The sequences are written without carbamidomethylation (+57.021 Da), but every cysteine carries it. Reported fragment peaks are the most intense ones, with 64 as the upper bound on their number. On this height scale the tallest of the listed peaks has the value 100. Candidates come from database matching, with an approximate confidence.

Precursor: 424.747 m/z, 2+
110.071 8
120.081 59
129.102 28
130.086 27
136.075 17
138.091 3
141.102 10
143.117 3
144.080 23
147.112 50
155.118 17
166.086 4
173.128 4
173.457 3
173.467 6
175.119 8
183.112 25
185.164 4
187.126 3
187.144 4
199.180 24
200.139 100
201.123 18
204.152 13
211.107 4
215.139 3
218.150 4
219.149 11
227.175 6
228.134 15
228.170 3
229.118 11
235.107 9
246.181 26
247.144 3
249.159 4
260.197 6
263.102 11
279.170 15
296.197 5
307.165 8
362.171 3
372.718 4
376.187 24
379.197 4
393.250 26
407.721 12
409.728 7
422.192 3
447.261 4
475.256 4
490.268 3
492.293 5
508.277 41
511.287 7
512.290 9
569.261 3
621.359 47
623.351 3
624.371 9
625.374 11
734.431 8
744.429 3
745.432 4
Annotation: 120.081: imm(F), 129.102: y1-18, 130.086: y1-17, 147.112: y1, 199.180: int LI-28, 200.139: a2, 201.123: int ID-28, 211.107: b2-17, 219.149: int FV-28, 227.175: int LI, 228.134: b2, 228.170: y2-18, 229.118: int ID, 235.107: int DF-28, 246.181: y2, 247.144: int FV, 263.102: int DF, 362.171: int DFV, 376.187: int IDF, 393.250: y3, 475.256: int IDFV, 490.268: y4-18, 508.277: y4, 621.359: y5
Top hit: NLIDFVK
Probability: 0.99
PTMs: none; Theoretical neutral mass: 847.4804 Da; Share of listed intensity explained: 65%; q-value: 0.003

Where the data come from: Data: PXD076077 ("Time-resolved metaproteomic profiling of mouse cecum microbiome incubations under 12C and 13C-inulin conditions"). Proteins were proteolysed with trypsin. Fragmentation by HCD; spectra measured on Orbitrap Fusion.